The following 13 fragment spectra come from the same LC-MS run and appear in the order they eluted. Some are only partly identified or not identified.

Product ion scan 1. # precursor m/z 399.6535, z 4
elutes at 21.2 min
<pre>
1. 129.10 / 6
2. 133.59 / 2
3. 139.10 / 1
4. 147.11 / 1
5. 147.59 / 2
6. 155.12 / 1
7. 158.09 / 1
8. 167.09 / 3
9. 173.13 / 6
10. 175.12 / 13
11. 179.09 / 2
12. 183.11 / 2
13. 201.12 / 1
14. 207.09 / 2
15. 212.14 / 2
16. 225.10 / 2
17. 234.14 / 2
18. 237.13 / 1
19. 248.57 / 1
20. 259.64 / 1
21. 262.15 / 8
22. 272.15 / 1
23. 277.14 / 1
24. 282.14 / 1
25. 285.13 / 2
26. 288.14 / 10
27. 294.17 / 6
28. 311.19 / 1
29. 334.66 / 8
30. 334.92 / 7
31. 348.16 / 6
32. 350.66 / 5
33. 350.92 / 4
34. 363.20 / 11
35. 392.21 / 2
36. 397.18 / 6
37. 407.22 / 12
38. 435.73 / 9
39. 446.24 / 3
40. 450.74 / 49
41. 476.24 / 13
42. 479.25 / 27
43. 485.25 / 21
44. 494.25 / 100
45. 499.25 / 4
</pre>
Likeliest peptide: RHSHS[+79.9663]HS[+79.9663]PM[+15.9949]STR
Confidence: 50%
Next best: RHS[+79.9663]HSHS[+79.9663]PM[+15.9949]STR (25%)
Assigned peaks under the best match: 147.59 b2 2+; 158.09 y1-NH3; 175.12 y1; 277.14 b2-NH3; 294.17 b2; 363.20 y3; 446.24 y4-CH4SO

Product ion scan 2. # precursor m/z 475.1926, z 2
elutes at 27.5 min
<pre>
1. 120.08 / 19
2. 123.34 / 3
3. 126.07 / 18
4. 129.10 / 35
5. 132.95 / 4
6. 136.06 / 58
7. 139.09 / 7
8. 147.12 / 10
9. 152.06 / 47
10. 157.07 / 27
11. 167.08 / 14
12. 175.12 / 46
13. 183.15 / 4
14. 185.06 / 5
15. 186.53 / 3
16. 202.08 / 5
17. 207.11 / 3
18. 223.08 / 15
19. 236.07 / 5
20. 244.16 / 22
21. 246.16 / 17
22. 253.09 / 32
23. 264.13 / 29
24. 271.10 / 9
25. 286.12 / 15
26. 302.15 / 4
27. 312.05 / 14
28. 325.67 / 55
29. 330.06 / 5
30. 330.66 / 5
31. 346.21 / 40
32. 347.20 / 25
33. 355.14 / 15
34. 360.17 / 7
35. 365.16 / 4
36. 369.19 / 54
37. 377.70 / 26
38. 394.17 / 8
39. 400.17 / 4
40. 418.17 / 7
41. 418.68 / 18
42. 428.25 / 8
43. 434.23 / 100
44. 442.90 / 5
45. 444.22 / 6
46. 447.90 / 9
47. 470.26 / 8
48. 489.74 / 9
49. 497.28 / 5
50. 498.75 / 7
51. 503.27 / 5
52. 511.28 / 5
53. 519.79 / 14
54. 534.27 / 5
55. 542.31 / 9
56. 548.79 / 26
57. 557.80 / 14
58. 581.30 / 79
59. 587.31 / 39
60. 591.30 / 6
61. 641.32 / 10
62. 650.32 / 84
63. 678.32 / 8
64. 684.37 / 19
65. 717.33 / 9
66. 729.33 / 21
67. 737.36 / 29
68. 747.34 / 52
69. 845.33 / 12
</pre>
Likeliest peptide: NSS[+79.9663]FSTAR
Confidence: 99%
Next best: nothing close
Assigned peaks: 120.08 F immonium; 175.12 y1; 185.06 b2-NH3; 202.08 b2; 246.16 y2; 271.10 b3-H3PO4; 325.67 y6-H3PO4 2+; 347.20 y3; 369.19 y7-H3PO4 2+; 418.17 y7 2+; 434.23 y4; 581.30 y5; 650.32 y6-H3PO4; 737.36 y7-H3PO4

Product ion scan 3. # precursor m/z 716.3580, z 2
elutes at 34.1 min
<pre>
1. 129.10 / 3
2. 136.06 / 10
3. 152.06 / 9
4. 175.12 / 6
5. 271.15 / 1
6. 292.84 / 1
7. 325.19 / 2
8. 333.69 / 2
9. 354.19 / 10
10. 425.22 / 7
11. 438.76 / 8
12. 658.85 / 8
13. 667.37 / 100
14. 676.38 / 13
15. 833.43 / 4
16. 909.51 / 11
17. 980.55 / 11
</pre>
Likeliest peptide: RNT[+79.9663]APSPGPSVIR
Confidence: 90%
Next best: nothing close
Assigned peaks: 175.12 y1; 271.15 b2; 354.19 b3-H3PO4; 425.22 b4-H3PO4; 667.37 parent-H3PO4 2+; 909.51 y9; 980.55 y10

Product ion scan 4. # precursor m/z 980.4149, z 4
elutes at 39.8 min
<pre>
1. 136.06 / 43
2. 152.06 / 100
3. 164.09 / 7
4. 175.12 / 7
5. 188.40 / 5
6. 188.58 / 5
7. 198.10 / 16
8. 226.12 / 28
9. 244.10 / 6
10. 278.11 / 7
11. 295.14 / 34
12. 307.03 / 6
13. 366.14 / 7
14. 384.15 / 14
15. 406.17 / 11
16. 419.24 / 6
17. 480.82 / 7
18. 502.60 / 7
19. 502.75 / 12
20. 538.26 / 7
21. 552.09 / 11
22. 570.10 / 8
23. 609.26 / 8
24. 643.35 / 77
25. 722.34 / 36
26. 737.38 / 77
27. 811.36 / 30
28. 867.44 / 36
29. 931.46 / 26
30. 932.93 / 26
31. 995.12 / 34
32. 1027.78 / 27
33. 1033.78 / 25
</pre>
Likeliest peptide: ADQS[+79.9663]PQIATTLDDC[+57.0215]QQSDHSS[+79.9663]PVSSVHSHPGQSVR
Confidence: 65%
Next best: ADQS[+79.9663]PQIATTLDDC[+57.0215]QQSDHS[+79.9663]SPVSSVHSHPGQSVR (10%); ADQS[+79.9663]PQIATTLDDC[+57.0215]QQS[+79.9663]DHSSPVSSVHSHPGQSVR (5%)
Assigned peaks under the best match: 175.12 y1; 226.12 int PQ; 384.15 b4-H3PO4; 502.75 y9 2+; 609.26 b6-H3PO4; 643.35 y6; 722.34 b7-H3PO4; 737.38 y14 2+; 867.44 y8; 932.93 y17 2+; 1033.78 y28 3+

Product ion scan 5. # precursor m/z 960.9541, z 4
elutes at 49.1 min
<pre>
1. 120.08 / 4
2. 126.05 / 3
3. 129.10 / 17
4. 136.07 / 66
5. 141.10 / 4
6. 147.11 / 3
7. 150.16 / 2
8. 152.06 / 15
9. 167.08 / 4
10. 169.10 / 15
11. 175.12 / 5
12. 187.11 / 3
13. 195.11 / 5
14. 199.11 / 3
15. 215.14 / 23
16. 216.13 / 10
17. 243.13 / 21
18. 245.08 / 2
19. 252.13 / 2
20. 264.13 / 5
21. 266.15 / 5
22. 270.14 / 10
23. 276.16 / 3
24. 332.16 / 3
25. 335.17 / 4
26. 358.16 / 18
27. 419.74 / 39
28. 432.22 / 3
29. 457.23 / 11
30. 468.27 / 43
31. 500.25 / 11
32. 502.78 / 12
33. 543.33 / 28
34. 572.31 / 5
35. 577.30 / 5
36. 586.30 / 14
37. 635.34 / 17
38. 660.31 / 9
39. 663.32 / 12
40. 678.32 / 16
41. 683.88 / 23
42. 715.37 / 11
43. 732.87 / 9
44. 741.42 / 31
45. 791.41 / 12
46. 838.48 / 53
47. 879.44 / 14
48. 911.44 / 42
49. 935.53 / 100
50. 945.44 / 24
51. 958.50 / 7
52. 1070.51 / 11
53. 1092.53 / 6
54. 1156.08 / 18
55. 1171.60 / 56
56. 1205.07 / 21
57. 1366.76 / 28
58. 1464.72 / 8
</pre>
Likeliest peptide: LEDVSKPPAYAYPATPSSHPTS[+79.9663]PPPAS[+79.9663]PPPTPGITR
Confidence: 35%
Next best: LEDVSKPPAYAYPATPS[+79.9663]SHPTSPPPAS[+79.9663]PPPTPGITR (20%); LEDVSKPPAYAYPATPSS[+79.9663]HPTSPPPAS[+79.9663]PPPTPGITR (20%); LEDVSKPPAYAYPAT[+79.9663]PSSHPTSPPPAS[+79.9663]PPPTPGITR (10%)
Assigned peaks under the best match: 136.07 Y immonium; 141.10 int PA-CO; 169.10 int PA; 175.12 y1; 187.11 int VS; 195.11 int PP; 199.11 int TP; 215.14 a2; 216.13 int SK; 243.13 b2; 245.08 int ED; 252.13 int PAT-H2O; 266.15 int PPA; 270.14 int PAT; 276.16 y2; 332.16 int PAY; 358.16 b3; 419.74 y8 2+; 457.23 b4; 468.27 y9 2+; 500.25 int PPAYA; 502.78 y10-H3PO4 2+; 543.33 y5; 577.30 b11-H2O 2+; 586.30 b11 2+; 663.32 int PPAYAY; 683.88 y14-H3PO4 2+; 732.87 y14 2+; 741.42 y7; 838.48 y8; 935.53 y9; 1070.51 y21-H3PO4 2+; 1171.60 b11; 1366.76 y14-H3PO4; 1464.72 y14

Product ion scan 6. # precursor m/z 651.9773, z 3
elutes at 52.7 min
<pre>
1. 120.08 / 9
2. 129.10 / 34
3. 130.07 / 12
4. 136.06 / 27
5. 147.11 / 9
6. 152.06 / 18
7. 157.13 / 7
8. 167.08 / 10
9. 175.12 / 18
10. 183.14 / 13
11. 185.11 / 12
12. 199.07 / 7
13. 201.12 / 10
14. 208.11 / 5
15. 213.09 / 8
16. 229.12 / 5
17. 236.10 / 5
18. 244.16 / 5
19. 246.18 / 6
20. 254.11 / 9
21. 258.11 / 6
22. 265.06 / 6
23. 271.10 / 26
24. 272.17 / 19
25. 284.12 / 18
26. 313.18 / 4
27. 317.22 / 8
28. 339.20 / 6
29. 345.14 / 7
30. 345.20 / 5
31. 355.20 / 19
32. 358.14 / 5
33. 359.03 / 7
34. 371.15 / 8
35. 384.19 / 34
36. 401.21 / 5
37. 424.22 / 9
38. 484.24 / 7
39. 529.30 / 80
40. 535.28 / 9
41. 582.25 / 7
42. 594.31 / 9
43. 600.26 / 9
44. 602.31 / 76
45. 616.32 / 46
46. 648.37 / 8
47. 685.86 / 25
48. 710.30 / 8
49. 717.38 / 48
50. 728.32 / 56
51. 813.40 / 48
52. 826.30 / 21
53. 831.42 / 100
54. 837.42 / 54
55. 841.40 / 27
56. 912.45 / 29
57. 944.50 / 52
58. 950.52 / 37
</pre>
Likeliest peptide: S[+79.9663]NSLSEQLAINTSPDAVK
Confidence: 75%
Next best: SNS[+79.9663]LSEQLAINTSPDAVK (15%); SNSLS[+79.9663]EQLAINTSPDAVK (5%)
Assigned peaks under the best match: 129.10 y1-H2O; 147.11 y1; 201.12 int SL; 213.09 int PD; 246.18 y2; 258.11 int EQ; 271.10 b3-H3PO4; 284.12 int PDA; 313.18 int QLA; 317.22 y3; 345.14 int SEQ; 371.15 int SPDA; 384.19 b4-H3PO4; 529.30 y5; 600.26 b6-H3PO4; 616.32 y6; 717.38 y7; 728.32 b7-H3PO4; 813.40 y8-H2O; 826.30 b7; 831.42 y8; 841.40 b8-H3PO4; 912.45 b9-H3PO4; 944.50 y9

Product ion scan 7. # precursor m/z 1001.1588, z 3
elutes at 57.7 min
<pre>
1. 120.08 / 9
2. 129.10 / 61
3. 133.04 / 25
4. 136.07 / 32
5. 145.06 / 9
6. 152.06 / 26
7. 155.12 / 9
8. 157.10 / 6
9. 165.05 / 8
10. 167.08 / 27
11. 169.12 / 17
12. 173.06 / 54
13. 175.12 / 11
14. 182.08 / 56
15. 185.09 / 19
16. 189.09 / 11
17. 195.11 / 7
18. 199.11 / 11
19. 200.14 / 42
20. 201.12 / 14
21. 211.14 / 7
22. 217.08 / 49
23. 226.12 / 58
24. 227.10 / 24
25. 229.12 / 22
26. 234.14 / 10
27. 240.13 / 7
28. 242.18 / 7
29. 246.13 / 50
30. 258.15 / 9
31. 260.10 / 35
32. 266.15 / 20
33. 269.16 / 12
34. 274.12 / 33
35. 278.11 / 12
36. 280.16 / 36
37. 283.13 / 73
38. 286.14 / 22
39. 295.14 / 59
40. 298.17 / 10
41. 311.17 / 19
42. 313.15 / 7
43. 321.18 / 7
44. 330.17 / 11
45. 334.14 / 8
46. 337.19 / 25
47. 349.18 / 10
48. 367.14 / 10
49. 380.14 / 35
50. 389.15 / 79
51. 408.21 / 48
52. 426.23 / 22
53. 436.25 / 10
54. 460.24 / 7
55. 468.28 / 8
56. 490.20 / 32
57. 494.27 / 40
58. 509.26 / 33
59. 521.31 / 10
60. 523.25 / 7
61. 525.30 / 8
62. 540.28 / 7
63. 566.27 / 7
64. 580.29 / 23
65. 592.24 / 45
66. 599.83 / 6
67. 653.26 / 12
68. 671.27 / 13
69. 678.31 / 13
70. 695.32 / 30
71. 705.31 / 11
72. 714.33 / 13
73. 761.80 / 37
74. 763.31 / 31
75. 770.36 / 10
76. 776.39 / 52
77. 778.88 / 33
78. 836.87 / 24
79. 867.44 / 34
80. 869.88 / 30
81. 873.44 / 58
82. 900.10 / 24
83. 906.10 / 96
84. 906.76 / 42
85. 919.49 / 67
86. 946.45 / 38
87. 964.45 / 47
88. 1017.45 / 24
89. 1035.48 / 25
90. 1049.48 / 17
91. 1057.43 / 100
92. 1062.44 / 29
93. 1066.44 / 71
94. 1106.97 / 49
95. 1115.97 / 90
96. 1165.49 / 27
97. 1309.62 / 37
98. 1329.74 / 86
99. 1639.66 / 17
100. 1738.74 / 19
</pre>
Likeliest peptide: KLPEPEPQPLSLPSLQNASS[+79.9663]LDATSSSK
Confidence: 65%
Next best: KLPEPEPQPLSLPSLQNAS[+79.9663]SLDATSSSK (20%)
Assigned peaks under the best match: 129.10 y1-H2O; 234.14 y2; 242.18 b2; 246.13 y5-H2O 2+; 321.18 y3; 408.21 y4; 460.24 b8 2+; 468.28 b4; 509.26 y5; 580.29 y6; 599.83 b11-H2O 2+; 695.32 y7; 836.87 y16 2+; 919.49 b8; 964.45 y10-H3PO4; 1035.48 y11-H3PO4; 1062.44 y10; 1329.74 b12

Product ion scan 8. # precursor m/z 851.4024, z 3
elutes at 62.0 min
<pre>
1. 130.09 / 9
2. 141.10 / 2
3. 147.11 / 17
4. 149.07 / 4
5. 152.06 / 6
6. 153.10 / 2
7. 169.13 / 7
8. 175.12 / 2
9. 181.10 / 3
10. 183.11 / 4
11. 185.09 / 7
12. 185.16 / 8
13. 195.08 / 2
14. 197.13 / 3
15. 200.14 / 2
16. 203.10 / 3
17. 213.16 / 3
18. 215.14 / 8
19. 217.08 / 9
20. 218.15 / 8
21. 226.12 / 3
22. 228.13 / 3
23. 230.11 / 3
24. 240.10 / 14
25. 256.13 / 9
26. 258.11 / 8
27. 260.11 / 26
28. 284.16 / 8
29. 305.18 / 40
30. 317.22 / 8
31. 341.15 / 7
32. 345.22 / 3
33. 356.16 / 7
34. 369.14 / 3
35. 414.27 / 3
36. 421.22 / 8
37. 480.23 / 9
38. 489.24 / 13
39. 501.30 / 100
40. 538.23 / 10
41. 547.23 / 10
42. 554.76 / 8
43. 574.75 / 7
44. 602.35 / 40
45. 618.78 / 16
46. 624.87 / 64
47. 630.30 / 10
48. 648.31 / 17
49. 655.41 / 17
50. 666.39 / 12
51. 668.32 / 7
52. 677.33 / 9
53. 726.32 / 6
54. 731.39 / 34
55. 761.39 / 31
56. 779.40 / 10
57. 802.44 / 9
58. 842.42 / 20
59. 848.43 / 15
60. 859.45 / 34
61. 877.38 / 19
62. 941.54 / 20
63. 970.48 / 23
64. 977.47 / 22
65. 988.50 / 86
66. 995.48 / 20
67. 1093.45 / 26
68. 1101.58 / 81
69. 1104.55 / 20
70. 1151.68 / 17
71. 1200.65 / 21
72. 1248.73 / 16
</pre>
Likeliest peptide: SSVSHS[+79.9663]VLSEMQVIEQETPVSAK
Confidence: 40%
Next best: S[+79.9663]SVSHSVLSEMQVIEQETPVSAK (30%); SS[+79.9663]VSHSVLSEMQVIEQETPVSAK (15%); SSVS[+79.9663]HSVLSEMQVIEQETPVSAK (15%)
Assigned peaks under the best match: 130.09 y1-NH3; 147.11 y1; 169.13 int PV-CO; 185.16 int VL-CO; 197.13 int PV; 200.14 y2-H2O; 213.16 int VL; 217.08 int SE; 218.15 y2; 228.13 int QV; 230.11 int EQ-CO; 240.10 int EQ-H2O; 256.13 b3-H2O; 258.11 int EQ; 260.11 int MQ; 284.16 int PVS; 305.18 y3; 421.22 y8-H2O 2+; 501.30 y5; 538.23 b10-H2O 2+; 547.23 b10 2+; 602.35 y6; 677.33 b13-H3PO4 2+; 726.32 b13 2+; 731.39 y7; 779.40 b8-H3PO4; 842.42 y8-NH3; 859.45 y8; 877.38 b8; 970.48 y9-H2O; 977.47 b18-H3PO4 2+; 988.50 y9; 995.48 b10-H3PO4; 1093.45 b10; 1101.58 y10; 1200.65 y11

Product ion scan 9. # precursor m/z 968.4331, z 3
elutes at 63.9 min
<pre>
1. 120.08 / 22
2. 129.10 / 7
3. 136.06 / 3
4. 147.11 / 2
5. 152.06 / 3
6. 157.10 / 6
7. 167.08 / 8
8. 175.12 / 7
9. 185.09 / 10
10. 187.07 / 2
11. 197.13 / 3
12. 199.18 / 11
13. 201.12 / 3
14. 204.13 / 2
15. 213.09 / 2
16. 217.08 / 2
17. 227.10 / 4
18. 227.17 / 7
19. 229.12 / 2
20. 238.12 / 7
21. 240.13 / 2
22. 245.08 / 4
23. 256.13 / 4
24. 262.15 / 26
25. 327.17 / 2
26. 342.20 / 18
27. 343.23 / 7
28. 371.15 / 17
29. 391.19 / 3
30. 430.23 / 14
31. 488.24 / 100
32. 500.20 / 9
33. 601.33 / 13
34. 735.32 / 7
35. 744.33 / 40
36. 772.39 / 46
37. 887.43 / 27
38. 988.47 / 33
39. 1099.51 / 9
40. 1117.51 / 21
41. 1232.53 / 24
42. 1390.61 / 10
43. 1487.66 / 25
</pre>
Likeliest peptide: LLDLSDSTSVAS[+79.9663]FPSADETDGNLPESR
Confidence: 25%
Next best: LLDLS[+79.9663]DSTSVASFPSADETDGNLPESR (20%); LLDLSDS[+79.9663]TSVASFPSADETDGNLPESR (20%); LLDLSDSTS[+79.9663]VASFPSADETDGNLPESR (20%)
Assigned peaks under the best match: 120.08 F immonium; 157.10 int PS-CO; 167.08 int PS-H2O; 175.12 y1; 185.09 int PS; 187.07 int AD; 199.18 a2; 201.12 int LS; 217.08 int TD; 227.10 int PE; 227.17 b2; 229.12 int LD; 238.12 int PSA-H2O; 245.08 int DE; 256.13 int PSA; 262.15 y2; 342.20 b3; 371.15 int PSAD; 391.19 y3; 488.24 y4; 500.20 int PSADE; 601.33 y5; 735.32 y14-H2O 2+; 744.33 y14 2+; 772.39 y7; 887.43 y8; 988.47 y9; 1099.51 y10-H2O; 1117.51 y10; 1232.53 y11; 1390.61 y13; 1487.66 y14

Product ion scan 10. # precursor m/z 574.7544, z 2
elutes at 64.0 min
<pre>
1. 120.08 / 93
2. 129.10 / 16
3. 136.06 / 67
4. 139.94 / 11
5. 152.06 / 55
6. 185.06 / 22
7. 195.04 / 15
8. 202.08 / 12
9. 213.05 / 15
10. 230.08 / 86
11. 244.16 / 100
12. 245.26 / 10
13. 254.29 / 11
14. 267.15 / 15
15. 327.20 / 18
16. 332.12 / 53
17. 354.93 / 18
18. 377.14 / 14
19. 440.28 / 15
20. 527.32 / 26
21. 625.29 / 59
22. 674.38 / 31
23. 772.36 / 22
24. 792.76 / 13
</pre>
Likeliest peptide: DNFFSLT[+79.9663]PK
Confidence: 98%
Next best: nothing close
Assigned peaks: 120.08 F immonium; 129.10 y1-H2O; 202.08 a2; 213.05 b2-NH3; 230.08 b2; 244.16 y2; 327.20 y3-H3PO4; 377.14 b3; 440.28 y4-H3PO4; 527.32 y5-H3PO4; 625.29 y5; 674.38 y6-H3PO4; 772.36 y6

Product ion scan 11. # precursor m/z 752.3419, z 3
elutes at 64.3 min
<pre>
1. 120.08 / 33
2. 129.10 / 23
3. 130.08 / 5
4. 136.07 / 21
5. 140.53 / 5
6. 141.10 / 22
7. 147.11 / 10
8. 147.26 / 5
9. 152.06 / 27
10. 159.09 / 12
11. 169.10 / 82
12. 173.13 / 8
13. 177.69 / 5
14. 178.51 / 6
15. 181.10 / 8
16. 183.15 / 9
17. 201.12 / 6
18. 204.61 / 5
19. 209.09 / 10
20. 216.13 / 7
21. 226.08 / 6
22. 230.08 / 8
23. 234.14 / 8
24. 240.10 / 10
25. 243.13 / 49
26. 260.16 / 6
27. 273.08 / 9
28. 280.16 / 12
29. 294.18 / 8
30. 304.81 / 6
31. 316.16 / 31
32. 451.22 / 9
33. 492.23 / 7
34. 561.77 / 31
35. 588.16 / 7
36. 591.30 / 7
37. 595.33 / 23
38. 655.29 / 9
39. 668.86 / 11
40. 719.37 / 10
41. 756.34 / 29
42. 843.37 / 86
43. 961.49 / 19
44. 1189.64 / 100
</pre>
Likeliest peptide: [-17.0265]-QPLEQNQTIS[+79.9663]PLSTYEESK
Confidence: 98%
Next best: nothing close
Assigned peaks: 129.10 y1-H2O; 130.08 y1-NH3; 147.11 y1; 181.10 a2; 209.09 b2; 216.13 y2-H2O; 234.14 y2; 294.18 a3; 451.22 b4; 492.23 y4; 561.77 y10-H3PO4 2+; 655.29 y5; 756.34 y6; 843.37 y7

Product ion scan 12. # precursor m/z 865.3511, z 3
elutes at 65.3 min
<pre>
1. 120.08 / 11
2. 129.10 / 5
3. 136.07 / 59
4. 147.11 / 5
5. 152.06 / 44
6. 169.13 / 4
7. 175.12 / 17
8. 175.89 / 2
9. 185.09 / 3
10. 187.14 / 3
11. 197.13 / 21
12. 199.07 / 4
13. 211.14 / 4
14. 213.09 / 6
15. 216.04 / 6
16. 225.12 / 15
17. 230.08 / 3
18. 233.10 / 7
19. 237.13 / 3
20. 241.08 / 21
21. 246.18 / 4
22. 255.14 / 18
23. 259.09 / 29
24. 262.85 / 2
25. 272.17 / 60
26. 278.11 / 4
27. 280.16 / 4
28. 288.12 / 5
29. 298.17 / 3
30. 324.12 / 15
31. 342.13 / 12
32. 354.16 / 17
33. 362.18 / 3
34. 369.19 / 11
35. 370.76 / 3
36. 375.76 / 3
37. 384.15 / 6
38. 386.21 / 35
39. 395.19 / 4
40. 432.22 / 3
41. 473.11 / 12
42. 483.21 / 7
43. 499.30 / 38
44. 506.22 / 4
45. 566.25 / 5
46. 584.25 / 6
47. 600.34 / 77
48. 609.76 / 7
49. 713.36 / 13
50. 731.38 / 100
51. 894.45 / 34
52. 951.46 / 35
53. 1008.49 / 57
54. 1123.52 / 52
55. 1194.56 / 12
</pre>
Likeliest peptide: [-17.0265]-QLEETNNDY[+79.9663]ETADGGYMTLNPR
Confidence: 55%
Next best: [-17.0265]-QLEETNNDYET[+79.9663]ADGGYMTLNPR (35%); [-17.0265]-QLEET[+79.9663]NNDYETADGGYMTLNPR (5%)
Assigned peaks under the best match: 136.07 Y immonium; 175.12 y1; 197.13 a2; 216.04 Y(ph) immonium; 225.12 b2; 230.08 int ND; 241.08 int EE-H2O; 255.14 y2-NH3; 259.09 int EE; 272.17 y2; 278.11 int GGY; 288.12 int TAD; 354.16 b3; 369.19 y3-NH3; 386.21 y3; 473.11 int NDY[+79.9663]; 483.21 b4; 499.30 y4; 566.25 b5-H2O; 584.25 b5; 600.34 y5; 731.38 y6; 894.45 y7; 951.46 y8; 1008.49 y9; 1123.52 y10; 1194.56 y11

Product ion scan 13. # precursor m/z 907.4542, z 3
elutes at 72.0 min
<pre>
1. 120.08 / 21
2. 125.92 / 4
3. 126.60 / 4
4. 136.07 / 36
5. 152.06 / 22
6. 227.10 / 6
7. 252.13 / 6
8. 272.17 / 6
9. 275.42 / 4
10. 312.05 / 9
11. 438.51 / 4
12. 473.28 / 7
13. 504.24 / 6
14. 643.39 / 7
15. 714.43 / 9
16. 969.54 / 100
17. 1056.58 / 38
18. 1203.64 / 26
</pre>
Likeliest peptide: FSSLS[+79.9663]PPPPPPGLYFSPSAAAVAAVGR
Confidence: 55%
Next best: FSSLSPPPPPPGLY[+79.9663]FSPSAAAVAAVGR (15%); FS[+79.9663]SLSPPPPPPGLYFSPSAAAVAAVGR (10%); FSS[+79.9663]LSPPPPPPGLYFSPSAAAVAAVGR (10%)
Assigned peaks under the best match: 120.08 F immonium; 136.07 Y immonium; 252.13 int PPG; 473.28 y5; 504.24 b5-H3PO4; 643.39 y7; 714.43 y8; 969.54 y11; 1056.58 y12; 1203.64 y13

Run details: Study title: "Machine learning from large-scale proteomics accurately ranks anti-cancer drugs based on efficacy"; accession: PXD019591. In terms of species, the sample is from Homo sapiens. Sample conditions: material: cancer cell line. Protein digestion was performed with trypsin. For these measurements the instrument was Q Exactive Plus.